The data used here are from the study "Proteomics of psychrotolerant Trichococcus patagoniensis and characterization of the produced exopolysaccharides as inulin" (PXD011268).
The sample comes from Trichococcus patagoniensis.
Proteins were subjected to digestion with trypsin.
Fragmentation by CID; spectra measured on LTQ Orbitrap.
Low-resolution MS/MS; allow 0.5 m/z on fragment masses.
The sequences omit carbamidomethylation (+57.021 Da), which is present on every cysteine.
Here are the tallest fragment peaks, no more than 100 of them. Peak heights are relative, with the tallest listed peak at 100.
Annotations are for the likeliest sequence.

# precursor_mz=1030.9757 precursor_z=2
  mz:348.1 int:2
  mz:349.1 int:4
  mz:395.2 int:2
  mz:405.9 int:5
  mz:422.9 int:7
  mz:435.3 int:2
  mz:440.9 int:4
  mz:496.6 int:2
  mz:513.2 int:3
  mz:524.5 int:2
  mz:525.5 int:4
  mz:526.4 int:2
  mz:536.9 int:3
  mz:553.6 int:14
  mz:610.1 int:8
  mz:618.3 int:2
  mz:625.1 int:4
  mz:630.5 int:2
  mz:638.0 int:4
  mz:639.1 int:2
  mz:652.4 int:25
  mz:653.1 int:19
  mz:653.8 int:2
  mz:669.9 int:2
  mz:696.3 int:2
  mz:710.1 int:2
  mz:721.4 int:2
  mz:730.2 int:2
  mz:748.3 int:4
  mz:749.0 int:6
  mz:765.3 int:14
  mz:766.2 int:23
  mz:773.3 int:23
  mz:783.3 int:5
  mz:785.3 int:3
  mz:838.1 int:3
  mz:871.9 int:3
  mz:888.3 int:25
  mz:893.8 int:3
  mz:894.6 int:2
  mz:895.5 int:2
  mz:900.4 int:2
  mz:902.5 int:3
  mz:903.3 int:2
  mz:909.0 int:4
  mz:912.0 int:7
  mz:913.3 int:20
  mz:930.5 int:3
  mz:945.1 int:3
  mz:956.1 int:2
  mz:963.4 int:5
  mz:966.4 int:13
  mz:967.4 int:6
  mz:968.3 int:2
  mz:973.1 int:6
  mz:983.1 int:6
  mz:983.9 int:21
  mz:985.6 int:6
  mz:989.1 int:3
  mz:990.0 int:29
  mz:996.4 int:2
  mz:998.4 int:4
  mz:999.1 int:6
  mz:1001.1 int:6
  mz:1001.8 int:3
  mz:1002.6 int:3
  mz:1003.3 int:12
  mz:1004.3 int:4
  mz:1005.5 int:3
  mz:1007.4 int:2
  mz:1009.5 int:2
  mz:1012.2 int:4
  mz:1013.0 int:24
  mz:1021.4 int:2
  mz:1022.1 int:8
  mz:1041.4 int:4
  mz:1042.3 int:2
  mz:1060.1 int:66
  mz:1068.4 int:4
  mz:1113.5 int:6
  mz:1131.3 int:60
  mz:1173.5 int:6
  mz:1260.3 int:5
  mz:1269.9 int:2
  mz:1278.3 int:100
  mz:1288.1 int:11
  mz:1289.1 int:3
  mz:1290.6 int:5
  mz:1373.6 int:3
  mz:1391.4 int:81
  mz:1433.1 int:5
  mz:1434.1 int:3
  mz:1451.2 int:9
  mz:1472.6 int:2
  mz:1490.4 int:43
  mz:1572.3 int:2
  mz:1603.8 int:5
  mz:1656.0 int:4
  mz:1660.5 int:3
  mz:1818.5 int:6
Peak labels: y3 at 349.1; y4 at 405.9; b5-NH3 at 440.9; y6 at 610.1; b7-H2O at 652.4; b7-NH3 at 653.1; b8-H2O at 765.3; b8-NH3 at 766.2; y7 at 773.3; b8 at 783.3; y8 at 888.3; a9 at 902.5; b9-NH3 at 913.3; b9 at 930.5; y9 at 1003.3; y9 M+1 at 1004.3; prec-H2O(2+) at 1022.1; b11-NH3 at 1041.4; y10 at 1060.1; y11 at 1131.3; b12 at 1173.5; y12-H2O at 1260.3; y12 at 1278.3; y13 at 1391.4; y14-H2O at 1472.6; y14 at 1490.4; y16 at 1660.5
Possible sequences:
1. QNGTGLVIFAGDDYGM(+15.99)GSSR (confidence 99%)
Theoretical neutral mass: 2059.9269 Da
Error: +4.8 ppm
Cleavages seen: 12 of 19
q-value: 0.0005
From protein: Aconitate hydratase (C8U37_101223, A0A2T5IRD3)
Location: 768-787
Precursor neutral mass: 2059.937 Da
Residues whose order the peaks leave open: Q1-T4, G5-L6, G15-M16, S18-R20